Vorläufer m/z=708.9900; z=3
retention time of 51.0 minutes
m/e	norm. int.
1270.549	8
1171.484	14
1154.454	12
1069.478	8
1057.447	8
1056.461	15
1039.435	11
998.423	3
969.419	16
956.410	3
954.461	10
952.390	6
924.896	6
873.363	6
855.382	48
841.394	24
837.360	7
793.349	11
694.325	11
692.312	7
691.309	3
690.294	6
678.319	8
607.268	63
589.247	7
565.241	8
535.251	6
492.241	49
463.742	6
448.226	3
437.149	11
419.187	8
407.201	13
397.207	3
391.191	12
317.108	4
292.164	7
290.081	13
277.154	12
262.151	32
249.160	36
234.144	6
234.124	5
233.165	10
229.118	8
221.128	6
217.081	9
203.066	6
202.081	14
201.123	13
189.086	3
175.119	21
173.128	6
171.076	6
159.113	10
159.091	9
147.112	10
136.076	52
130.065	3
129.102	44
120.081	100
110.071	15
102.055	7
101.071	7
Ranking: {"(+43.01)-IYKDMFLDSNFTDTESR": 0.98}
Modified residues: carbamylation on the N-terminus | Calculated mass: 2123.9470 Da | Intensity explained: 70% | Bond coverage: 11 of 16 | Organism: Homo sapiens
Peak assignments:
175.119  y1
262.151  y2
391.191  y3
492.241  y4
607.268  y5
855.382  y7
969.419  y8
1056.461  y9
1171.484  y10
694.325  b5
841.394  b6
954.461  b7
535.251  b8++
589.247  y5-H2O
690.294  y6-H2O
837.360  y7-H2O
419.187  y7-H2O++
952.390  y8-NH3
1039.435  y9-NH3
1154.454  y10-NH3
129.102  a1
292.164  a2
189.086  internal-TD-CO
201.123  internal-LD-CO
202.081  internal-SN
203.066  internal-DS
217.081  internal-TD
229.118  internal-LD
317.108  internal-DSN
102.055  E immonium
120.081  F immonium
136.076  Y immonium

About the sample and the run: Sample species: Homo sapiens. Sample details: tag: HA. Proteolytic enzyme: trypsin. Fragmentation: HCD.